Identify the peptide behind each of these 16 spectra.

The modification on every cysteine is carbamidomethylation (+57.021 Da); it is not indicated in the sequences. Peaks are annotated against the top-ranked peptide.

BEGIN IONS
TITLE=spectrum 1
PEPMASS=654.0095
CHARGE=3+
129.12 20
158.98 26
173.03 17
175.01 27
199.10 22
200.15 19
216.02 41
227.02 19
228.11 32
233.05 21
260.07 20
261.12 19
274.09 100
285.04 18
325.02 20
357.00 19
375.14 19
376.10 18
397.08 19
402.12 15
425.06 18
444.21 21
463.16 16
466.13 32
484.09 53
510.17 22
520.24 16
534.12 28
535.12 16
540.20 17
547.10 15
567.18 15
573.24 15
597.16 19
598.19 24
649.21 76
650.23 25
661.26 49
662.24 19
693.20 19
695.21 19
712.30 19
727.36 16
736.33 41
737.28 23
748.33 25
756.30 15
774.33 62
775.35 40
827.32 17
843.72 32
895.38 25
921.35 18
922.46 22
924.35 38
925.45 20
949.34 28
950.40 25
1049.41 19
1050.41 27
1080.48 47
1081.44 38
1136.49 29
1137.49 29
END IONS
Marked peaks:
260.07	y2 +LK
375.14	y3 +D
547.10	y5 +TA
274.09	y5^2
661.26	y6 +N
774.33	y7 +L
921.35	y8 +F
1049.41	y10 +GA
1136.49	y11 +S
216.02	b3 +SGA
597.16	b8
520.24	b13^2
129.12	y1-18
756.30	y7-18
693.20	b9-18
662.24	y6 iso1
775.35	y7 iso1
Shortlist:
  SGAVGPGANLSGAFLNTADLK - 99%
Modified residues: none; Calculated monoisotopic mass: 1959.0062 Da

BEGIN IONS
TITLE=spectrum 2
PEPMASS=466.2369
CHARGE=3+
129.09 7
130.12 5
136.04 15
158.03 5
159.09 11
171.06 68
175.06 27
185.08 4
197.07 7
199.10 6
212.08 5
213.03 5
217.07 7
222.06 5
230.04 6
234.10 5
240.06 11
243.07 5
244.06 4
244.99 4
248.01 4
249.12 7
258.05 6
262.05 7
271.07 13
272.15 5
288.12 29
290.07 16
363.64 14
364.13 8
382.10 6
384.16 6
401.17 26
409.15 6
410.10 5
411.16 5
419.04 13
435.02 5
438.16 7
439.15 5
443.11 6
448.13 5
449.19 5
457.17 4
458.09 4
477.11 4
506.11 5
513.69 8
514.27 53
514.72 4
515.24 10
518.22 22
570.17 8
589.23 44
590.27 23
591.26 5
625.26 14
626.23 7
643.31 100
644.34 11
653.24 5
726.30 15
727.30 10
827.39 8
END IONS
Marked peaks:
175.06	y1 +R
288.12	y2 +L
518.22	y4 +TE
589.23	y5 +A
726.30	y6 +H
363.64	y6^2
513.69	y9^2 +GGW
570.17	y10^2 +I
258.05	b2 +QE
158.03	y1-17
271.07	y2-17
240.06	b2-18
653.24	b6-18
230.04	a2
159.09	imm(W)
590.27	y5 iso1
Shortlist:
  QEIGGWHATELR - 99%
Modified residues: none; Calculated monoisotopic mass: 1395.6895 Da

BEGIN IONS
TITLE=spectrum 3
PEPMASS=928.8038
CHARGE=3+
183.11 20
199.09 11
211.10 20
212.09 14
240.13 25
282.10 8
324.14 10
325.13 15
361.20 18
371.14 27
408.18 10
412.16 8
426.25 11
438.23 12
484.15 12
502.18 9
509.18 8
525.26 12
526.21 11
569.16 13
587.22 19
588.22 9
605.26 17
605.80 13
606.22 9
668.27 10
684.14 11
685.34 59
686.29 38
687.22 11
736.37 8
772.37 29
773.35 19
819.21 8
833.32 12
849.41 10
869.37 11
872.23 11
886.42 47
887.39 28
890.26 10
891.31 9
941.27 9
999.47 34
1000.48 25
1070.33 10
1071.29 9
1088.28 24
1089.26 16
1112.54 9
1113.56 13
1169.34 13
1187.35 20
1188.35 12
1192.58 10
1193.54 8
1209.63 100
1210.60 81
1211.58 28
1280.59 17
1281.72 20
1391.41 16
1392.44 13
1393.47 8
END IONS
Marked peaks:
361.20	y3 +TIK
685.34	y6 +PNI
772.37	y7 +S
886.42	y8 +N
999.47	y9 +L
1112.54	y10 +L
1209.63	y11 +P
605.26	y11^2
1280.59	y12 +A
849.41	y16^2
502.18	b4
872.23	b8
1088.28	b10 +SE
1187.35	b11 +V
1391.41	b13 +FG
668.27	y6-17
869.37	y8-17
1192.58	y11-17
484.15	b4-18
941.27	b9-18
1070.33	b10-18
1169.34	b11-18
773.35	y7 iso1
887.39	y8 iso1
1000.48	y9 iso1
1089.26	b10 iso1
1188.35	b11 iso1
1193.54	y11-17 iso1
1210.60	y11 iso1
1392.44	b13 iso1
Shortlist:
  EQEDPTGDSEVFGIAPLLNSPNITIK - 99%
Modified residues: none; Calculated monoisotopic mass: 2783.3865 Da

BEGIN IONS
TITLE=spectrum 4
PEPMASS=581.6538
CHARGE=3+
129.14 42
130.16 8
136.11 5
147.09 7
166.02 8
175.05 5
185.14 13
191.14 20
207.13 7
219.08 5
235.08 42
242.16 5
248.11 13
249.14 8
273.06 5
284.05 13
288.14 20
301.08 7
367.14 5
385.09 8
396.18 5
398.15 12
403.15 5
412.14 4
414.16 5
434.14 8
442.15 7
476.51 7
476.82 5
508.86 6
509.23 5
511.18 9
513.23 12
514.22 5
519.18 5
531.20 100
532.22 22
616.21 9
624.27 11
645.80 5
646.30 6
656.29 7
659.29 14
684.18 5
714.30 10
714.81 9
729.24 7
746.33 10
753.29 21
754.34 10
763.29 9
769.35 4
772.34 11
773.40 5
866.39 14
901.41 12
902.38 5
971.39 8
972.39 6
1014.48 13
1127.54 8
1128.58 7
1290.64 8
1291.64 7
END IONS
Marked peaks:
147.09	y1 +K
248.11	y2 +T
434.14	y4 +GE
531.20	y5 +P
659.29	y6 +K
772.34	y7 +L
901.41	y8 +E
1014.48	y9 +L
1127.54	y10 +L
1290.64	y11 +Y
645.80	y11^2
714.30	y12^2 +H
763.29	y13^2 +P
219.08	b2 +FA
616.21	b5 +PHY
729.24	b6 +L
971.39	b8 +LE
129.14	y1-18
513.23	y5-18
442.15	y8-18^2
191.14	a2
288.14	a3
136.11	imm(Y)
532.22	y5 iso1
773.40	y7 iso1
902.38	y8 iso1
972.39	b8 iso1
1128.58	y10 iso1
Shortlist:
  FAPHYLLELKPGETK - 99%
Modified residues: none; Calculated monoisotopic mass: 1741.9403 Da

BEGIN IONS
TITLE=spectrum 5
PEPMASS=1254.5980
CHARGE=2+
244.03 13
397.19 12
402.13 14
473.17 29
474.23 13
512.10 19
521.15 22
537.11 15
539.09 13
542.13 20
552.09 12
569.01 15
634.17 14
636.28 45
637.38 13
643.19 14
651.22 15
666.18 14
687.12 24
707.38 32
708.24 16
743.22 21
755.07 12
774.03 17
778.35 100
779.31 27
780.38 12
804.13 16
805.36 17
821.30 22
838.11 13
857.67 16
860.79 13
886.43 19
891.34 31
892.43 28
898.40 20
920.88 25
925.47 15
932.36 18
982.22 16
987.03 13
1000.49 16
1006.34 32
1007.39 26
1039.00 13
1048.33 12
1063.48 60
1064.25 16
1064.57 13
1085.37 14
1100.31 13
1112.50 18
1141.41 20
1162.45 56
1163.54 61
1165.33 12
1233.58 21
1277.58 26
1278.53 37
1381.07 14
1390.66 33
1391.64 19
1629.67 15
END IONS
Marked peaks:
402.13	y3 +LNR
473.17	y4 +A
636.28	y5 +Y
707.38	y6 +A
778.35	y7 +A
891.34	y8 +I
1006.34	y9 +D
1063.48	y10 +G
1162.45	y11 +V
1277.58	y12 +D
1390.66	y13 +L
397.19	b4-17
1100.31	b11-18
637.38	y5 iso1
708.24	y6 iso1
779.31	y7 iso1
1007.39	y9 iso1
1391.64	y13 iso1
Shortlist:
  VAENEGSSDQTLDVGDIAAYALNR - 99%
Modified residues: none; Calculated monoisotopic mass: 2507.1776 Da

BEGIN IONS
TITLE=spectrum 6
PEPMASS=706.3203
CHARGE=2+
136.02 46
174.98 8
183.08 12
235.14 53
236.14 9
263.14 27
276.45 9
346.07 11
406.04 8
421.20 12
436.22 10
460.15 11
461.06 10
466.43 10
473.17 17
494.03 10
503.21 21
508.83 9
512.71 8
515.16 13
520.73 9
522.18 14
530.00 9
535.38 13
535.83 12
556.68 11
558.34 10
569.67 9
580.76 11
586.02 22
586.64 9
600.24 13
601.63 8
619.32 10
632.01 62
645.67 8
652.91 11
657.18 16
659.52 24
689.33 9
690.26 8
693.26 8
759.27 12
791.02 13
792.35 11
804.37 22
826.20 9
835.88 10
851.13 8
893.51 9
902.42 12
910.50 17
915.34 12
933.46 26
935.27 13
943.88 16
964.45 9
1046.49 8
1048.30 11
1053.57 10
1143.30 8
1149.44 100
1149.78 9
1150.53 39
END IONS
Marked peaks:
174.98	y1 +R
503.21	y4 +NTL
689.33	y6 +AD
804.37	y7 +D
933.46	y8 +E
1048.30	y9 +D
1149.44	y10 +T
263.14	b2 +YV
346.07	b3-18
235.14	a2
Shortlist:
  YVTDEDADNTLR - 99%
Modified residues: none; Calculated monoisotopic mass: 1410.6263 Da

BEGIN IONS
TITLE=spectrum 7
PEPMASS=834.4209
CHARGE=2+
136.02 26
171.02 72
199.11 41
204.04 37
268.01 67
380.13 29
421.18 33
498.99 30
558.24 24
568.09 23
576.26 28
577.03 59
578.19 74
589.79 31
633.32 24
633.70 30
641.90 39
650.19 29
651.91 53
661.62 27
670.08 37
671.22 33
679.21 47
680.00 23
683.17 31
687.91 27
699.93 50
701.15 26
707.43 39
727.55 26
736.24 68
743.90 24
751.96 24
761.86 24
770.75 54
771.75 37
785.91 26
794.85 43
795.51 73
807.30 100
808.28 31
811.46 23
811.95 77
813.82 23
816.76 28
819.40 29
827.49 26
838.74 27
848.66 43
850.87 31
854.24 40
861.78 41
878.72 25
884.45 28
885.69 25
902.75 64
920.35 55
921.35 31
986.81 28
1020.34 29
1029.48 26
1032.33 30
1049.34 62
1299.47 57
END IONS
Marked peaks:
204.04	y2 +GK
576.26	y6
736.24	y7 +C
807.30	y8 +A
920.35	y9 +I
1049.34	y10 +E
1299.47	y12 +SY
650.19	y12^2
171.02	b2 +GI
268.01	b3 +P
558.24	y6-18
136.02	imm(Y)
808.28	y8 iso1
921.35	y9 iso1
Shortlist:
  GIPTSYEIACGTTLGK - 99%
Modified residues: only the fixed ones; Calculated monoisotopic mass: 1666.8236 Da

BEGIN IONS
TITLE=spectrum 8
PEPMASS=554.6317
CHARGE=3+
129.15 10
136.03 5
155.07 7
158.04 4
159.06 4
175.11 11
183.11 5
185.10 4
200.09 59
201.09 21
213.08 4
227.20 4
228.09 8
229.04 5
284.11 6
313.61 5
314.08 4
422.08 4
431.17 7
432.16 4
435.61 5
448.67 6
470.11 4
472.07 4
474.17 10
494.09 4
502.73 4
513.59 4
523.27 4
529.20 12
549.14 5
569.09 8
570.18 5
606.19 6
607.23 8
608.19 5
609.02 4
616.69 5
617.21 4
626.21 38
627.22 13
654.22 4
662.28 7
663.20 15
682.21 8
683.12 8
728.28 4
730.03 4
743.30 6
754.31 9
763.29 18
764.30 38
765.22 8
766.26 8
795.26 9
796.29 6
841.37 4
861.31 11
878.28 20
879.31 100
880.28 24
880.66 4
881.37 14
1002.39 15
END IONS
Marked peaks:
175.11	y1 +R
529.20	y5
626.21	y6 +P
313.61	y6^2
754.31	y7 +K
569.09	b6
682.21	b7 +I
795.26	b8 +I
158.04	y1-17
422.08	b5-18
654.22	a7
627.22	y6 iso1
796.29	b8 iso1
Shortlist:
  GMHGGEIIIKPPAEGR - 99%
Modified residues: none; Calculated monoisotopic mass: 1660.8719 Da

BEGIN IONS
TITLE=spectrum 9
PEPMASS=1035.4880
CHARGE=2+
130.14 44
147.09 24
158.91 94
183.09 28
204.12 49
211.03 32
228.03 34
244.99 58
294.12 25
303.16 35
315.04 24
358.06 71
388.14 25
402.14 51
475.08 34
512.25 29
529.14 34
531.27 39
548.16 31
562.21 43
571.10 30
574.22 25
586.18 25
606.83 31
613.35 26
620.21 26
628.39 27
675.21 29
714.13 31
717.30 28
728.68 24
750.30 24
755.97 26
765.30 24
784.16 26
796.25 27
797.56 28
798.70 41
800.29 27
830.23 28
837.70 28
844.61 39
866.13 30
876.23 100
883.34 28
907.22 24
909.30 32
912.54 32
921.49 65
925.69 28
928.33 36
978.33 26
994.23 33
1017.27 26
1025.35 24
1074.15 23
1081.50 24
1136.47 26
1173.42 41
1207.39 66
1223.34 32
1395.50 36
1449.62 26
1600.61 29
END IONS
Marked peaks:
147.09	y1 +K
204.12	y2 +G
303.16	y3 +V
402.14	y4 +V
876.23	y7 +CWQ
1395.50	y12
800.29	y14^2 +GF
211.03	b2 +LP
358.06	b3 +M[+15.9949]
675.21	b6 +IGF
512.25	y5-18
183.09	a2
158.91	imm(W)
Shortlist:
  LPM[+15.9949]IGFSSSEECWQVVGK - 99%
Modified residues: oxidation on M3; Calculated monoisotopic mass: 2068.9598 Da

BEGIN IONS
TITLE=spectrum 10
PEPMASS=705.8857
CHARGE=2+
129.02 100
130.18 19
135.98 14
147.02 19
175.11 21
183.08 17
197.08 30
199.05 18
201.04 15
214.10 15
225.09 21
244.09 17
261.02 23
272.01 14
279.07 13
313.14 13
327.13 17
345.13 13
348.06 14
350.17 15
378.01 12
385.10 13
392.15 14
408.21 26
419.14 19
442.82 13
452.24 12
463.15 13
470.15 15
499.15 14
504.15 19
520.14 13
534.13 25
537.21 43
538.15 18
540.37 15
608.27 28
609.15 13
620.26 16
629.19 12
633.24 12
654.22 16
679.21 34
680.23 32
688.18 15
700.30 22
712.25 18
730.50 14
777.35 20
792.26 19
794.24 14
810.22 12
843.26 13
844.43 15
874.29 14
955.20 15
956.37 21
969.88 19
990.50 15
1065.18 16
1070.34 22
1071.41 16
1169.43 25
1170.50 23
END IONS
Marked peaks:
147.02	y1 +K
261.02	y2 +N
408.21	y3 +F
537.21	y4 +E
608.27	y5 +A
679.21	y6 +A
792.26	y7 +L
1070.34	y9 +DY
1169.43	y10 +V
874.29	b8
129.02	y1-18
520.14	y4-17
225.09	b2-17
214.10	a2
313.14	a3
135.98	imm(Y)
538.15	y4 iso1
609.15	y5 iso1
1071.41	y9 iso1
1170.50	y10 iso1
Shortlist:
  KIVDYLAAEFNK - 99%
Modified residues: none; Calculated monoisotopic mass: 1409.7555 Da

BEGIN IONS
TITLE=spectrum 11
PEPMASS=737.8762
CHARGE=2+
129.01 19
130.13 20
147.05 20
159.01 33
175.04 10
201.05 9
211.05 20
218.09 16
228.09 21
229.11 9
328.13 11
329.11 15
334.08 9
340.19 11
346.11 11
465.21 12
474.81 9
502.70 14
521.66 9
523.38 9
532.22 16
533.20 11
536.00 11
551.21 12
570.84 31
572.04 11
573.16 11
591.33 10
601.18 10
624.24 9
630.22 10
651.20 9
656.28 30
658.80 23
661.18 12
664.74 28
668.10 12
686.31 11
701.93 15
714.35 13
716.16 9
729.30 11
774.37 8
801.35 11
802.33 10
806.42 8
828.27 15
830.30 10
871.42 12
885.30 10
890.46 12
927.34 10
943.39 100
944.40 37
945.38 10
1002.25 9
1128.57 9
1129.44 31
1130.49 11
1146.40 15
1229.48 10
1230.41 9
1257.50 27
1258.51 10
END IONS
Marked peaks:
147.05	y1 +K
218.09	y2 +A
346.11	y3 +Q
532.22	y4 +W
624.24	y10^2
228.09	b2 +AR
601.18	b5 +PEF
714.35	b6 +L
828.27	b7 +N
943.39	b8 +D
1129.44	b9 +W
1257.50	b10 +Q
129.01	y1-18
201.05	y2-17
328.13	y3-18
329.11	y3-17
630.22	y5-17
211.05	b2-17
686.31	a6
159.01	imm(W)
944.40	b8 iso1
1130.49	b9 iso1
1258.51	b10 iso1
Shortlist:
  ARPEFLNDWQAK - 99%
Modified residues: none; Calculated monoisotopic mass: 1473.7365 Da

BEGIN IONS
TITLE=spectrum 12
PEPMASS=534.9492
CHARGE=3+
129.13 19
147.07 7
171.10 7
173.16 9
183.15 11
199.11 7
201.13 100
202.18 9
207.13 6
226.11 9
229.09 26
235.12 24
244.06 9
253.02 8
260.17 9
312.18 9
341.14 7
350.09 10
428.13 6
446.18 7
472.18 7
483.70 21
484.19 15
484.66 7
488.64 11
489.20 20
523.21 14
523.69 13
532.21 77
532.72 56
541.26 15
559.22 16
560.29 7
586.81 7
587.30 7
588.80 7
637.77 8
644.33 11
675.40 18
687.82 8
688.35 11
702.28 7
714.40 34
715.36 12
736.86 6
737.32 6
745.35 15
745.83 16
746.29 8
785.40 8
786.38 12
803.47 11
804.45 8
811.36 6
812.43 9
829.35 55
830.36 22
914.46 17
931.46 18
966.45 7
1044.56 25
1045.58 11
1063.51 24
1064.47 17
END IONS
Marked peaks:
147.07	y1 +K
260.17	y2 +L
489.20	y4 +TQ
675.40	y6 +GE
803.47	y7 +Q
931.46	y8 +Q
1044.56	y9 +L
523.21	y9^2
587.30	y10^2 +K
745.83	y13^2 +SDD
201.13	b2 +IS
559.22	b5 +DDK
129.13	y1-18
472.18	y4-17
785.40	y7-18
786.38	y7-17
914.46	y8-17
183.15	b2-18
541.26	b5-18
484.19	b9-18^2
173.16	a2
644.33	y11^2 or a6
560.29	b5 iso1
1045.58	y9 iso1
Shortlist:
  ISDDKLQQGETQLK - 99%
Modified residues: none; Calculated monoisotopic mass: 1601.8261 Da

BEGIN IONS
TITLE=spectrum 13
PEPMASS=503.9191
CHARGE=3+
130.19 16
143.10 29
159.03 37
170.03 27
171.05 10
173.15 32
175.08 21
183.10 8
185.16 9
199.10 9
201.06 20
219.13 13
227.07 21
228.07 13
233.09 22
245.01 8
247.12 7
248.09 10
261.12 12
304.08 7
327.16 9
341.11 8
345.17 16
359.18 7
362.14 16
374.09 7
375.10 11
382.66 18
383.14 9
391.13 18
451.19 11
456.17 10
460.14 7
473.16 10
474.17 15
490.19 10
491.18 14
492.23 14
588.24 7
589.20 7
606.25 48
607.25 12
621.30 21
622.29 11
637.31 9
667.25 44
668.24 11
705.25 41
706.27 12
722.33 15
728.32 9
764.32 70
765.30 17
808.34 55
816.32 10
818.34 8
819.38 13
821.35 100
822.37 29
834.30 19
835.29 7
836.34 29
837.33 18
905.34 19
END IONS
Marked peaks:
248.09	y2 +TK
362.14	y3 +N
491.18	y4 +E
606.25	y5 +D
304.08	y5^2
705.25	y6 +V
834.30	y7 +E
905.34	y8 +A
247.12	b2 +VF
473.16	y4-18
219.13	a2
474.17	b5-18 or y4-17
607.25	y5 iso1
706.27	y6 iso1
835.29	y7 iso1
Shortlist:
  VFSSAIAEVDENTK - 99%
Modified residues: none; Calculated monoisotopic mass: 1508.7359 Da

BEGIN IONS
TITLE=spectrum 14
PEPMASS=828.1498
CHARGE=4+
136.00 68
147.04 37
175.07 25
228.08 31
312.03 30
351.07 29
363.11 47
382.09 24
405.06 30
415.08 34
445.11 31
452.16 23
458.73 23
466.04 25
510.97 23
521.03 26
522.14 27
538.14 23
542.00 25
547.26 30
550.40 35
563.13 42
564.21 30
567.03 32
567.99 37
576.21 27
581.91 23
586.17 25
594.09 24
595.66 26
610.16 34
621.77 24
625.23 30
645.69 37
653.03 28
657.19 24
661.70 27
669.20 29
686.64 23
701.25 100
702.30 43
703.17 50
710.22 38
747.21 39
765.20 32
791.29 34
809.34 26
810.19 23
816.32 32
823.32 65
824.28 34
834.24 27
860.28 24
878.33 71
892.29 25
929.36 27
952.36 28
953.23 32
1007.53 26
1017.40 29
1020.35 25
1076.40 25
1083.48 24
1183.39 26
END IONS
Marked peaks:
147.04	y1 +K
363.11	y3 +SE
563.13	y5 +TV
710.22	y6 +M[+15.9949]
823.32	y7 +L
952.36	y8 +E
522.14	b5
765.20	b8 +ATA
878.33	b9 +I
834.24	b17^2
747.21	b8-18
860.28	b9-18
136.00	imm(Y)
824.28	y7 iso1
Shortlist:
  ATTTM[+15.9949]ATAIYAGAEAVQVFSDIEELM[+15.9949]TVSEK - 90%
Modified residues: oxidation on M5 and oxidation on M26; Calculated monoisotopic mass: 3308.5680 Da

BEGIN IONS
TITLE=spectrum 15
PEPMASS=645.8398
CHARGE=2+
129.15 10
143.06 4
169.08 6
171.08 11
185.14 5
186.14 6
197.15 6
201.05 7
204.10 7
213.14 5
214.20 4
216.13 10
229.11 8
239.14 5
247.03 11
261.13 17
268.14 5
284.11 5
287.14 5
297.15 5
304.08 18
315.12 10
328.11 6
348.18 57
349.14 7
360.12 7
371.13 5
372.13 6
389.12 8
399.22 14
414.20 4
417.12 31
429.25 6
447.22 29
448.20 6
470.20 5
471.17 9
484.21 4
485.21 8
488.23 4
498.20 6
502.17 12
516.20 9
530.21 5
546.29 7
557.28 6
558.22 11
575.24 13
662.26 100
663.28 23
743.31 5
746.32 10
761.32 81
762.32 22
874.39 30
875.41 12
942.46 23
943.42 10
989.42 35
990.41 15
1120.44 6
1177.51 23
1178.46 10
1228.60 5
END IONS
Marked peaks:
204.10	y2 +GK
261.13	y3 +G
348.18	y4 +S
447.22	y5 +V
575.24	y6 +Q
662.26	y7 +S
761.32	y8 +V
874.39	y9 +L
989.42	y10 +D
1120.44	y11 +M
1177.51	y12 +G
171.08	b2 +LG
417.12	b4 +MD
530.21	b5 +L
943.42	b9
186.14	y2-18
557.28	y6-18
558.22	y6-17
743.31	y8-18
372.13	y8-18^2
284.11	b3-18
399.22	b4-18
143.06	a2
389.12	a4
502.17	a5
448.20	y5 iso1
663.28	y7 iso1
762.32	y8 iso1
875.41	y9 iso1
990.41	y10 iso1
1178.46	y12 iso1
Shortlist:
  LGMDLVSQVSGGK - 99%
Modified residues: none; Calculated monoisotopic mass: 1289.6649 Da

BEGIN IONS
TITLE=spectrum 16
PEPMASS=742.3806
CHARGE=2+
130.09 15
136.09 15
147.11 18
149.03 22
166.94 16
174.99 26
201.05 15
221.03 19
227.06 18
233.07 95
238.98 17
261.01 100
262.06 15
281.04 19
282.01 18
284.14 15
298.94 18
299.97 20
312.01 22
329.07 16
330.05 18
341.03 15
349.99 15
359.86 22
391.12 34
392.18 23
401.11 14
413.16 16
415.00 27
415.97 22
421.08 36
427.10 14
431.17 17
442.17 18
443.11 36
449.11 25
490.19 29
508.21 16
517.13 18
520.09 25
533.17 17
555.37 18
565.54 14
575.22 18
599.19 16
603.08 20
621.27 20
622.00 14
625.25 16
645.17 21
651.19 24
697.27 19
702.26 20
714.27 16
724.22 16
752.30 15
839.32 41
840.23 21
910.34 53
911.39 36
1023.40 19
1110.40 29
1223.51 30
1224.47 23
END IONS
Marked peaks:
147.11	y1 +K
391.12	y3 +ML
490.19	y4 +V
839.32	y7 +GYE
910.34	y8 +A
1023.40	y9 +I
1110.40	y10 +S
1223.51	y11 +I
261.01	b2 +ME
645.17	b6
702.26	b7 +G
443.11	b4-18
233.07	a2
136.09	imm(Y)
840.23	y7 iso1
911.39	y8 iso1
Shortlist:
  MEISIAGYEVMLK - 99%
Modified residues: none; Calculated monoisotopic mass: 1482.7462 Da

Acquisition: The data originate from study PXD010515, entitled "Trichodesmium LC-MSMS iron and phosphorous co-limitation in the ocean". The sample was prepared from Trichodesmium erythraeum IMS101. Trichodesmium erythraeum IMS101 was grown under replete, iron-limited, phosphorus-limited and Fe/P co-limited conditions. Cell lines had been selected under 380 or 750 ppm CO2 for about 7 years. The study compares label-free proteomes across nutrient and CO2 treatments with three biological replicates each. Sample details: strain: IMS101. Proteolysis was carried out with trypsin. Mass spectrometer: Orbitrap Fusion. MS2 resolution: low (0.5 m/z tolerance).